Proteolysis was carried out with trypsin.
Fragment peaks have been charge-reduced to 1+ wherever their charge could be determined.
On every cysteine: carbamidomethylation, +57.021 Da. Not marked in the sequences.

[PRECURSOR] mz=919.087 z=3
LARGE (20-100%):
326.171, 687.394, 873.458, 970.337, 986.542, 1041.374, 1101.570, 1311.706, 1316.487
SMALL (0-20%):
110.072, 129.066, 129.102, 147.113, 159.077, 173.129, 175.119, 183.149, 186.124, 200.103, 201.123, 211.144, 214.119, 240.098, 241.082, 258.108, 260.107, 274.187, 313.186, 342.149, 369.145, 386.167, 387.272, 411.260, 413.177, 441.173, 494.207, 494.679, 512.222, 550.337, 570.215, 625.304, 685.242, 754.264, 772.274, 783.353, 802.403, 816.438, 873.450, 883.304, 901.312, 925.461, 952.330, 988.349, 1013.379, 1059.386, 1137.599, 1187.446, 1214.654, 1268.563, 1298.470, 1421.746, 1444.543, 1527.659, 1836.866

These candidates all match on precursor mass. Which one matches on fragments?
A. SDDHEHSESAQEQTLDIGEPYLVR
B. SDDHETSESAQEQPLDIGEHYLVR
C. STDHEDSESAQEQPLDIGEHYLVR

STDHEDSESAQEQPLDIGEHYLVR, labeled C. b and y ions with a match: 4 for A, 20 for B and 22 for C.

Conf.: confident, 99%
Peak labels:
| m/z | ion |
|---|---|
| 1311.71 | y11 |
| 986.54 | y8 |
| 873.46 | y7 |
| 1101.57 | y9 |
| 1041.37 | b10-H2O |
| 970.34 | b9-H2O |
| 687.39 | y5 |
| 326.17 | int PLD |
| 1316.49 | b12 |
| 1059.39 | b10 |
| 1187.45 | b11 |
| 901.31 | b8 |
| 175.12 | y1 |
| 988.35 | b9 |
| 1214.65 | y10 |
| 1421.75 | y12-H2O |
| 258.11 | int QE |
| 1444.54 | b13 |
| 110.07 | H immonium |
| 183.15 | int PL-CO |
| 685.24 | b6 |
| 570.22 | b5 |
| 240.10 | int QE-H2O |
| 550.34 | y4 |
| 883.30 | b8-H2O |
| 387.27 | y3 |
| 441.17 | b4 |
| 772.27 | b7 |
| 200.10 | int AQ |
| 1298.47 | b12-H2O |
| 816.44 | y6 |
| 413.18 | a4 |
| 274.19 | y2 |
| 211.14 | int PL |
| 494.68 | b9^2 |
| 159.08 | int SA |
| 754.26 | b7-H2O |
| 386.17 | int QEQ |